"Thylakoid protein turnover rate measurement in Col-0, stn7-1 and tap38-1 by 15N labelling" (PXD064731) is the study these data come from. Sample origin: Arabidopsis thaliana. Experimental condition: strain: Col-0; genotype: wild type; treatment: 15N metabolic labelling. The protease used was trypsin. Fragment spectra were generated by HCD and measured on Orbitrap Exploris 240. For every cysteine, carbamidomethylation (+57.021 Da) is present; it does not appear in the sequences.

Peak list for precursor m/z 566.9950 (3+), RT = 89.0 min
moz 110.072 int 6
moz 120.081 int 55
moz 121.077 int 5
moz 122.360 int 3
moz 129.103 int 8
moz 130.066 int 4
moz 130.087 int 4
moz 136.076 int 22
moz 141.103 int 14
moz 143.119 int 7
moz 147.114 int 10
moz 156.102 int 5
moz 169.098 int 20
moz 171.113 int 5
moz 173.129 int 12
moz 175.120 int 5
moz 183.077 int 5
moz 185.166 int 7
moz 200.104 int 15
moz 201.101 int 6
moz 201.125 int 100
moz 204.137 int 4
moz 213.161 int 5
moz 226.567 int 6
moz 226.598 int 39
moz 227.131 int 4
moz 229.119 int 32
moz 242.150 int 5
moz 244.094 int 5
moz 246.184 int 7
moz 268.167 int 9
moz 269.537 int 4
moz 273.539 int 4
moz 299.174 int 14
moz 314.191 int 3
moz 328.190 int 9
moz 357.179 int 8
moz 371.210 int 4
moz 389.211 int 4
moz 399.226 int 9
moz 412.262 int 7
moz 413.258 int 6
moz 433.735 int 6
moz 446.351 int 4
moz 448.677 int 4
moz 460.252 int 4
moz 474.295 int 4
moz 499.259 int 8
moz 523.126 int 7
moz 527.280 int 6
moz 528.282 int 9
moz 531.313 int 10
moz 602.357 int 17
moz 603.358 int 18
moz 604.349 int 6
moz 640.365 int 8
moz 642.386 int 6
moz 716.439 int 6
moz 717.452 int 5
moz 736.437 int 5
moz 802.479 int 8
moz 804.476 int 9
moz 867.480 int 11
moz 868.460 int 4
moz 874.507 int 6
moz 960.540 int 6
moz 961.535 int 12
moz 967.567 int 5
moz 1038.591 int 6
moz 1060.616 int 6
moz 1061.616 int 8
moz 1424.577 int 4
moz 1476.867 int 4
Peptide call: DIVAQIVSASIAGDIVK
Chance of being right: 99%
PTMs: none | Formula: C75H131N19O25 | Calculated mass: 1697.9564 Da | Explained intensity: 37% | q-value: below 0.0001
Peak annotations:
129.103,y1-18
130.087,y1-17
147.114,y1
201.125,a2
229.119,b2
242.150,IAG internal
244.094,AGD internal
246.184,y2
299.174,VAQ internal
328.190,b3
357.179,IAGD internal
399.226,b4
474.295,y4
527.280,b5
531.313,y5
602.357,y6
640.365,b6
802.479,y8
960.540,y10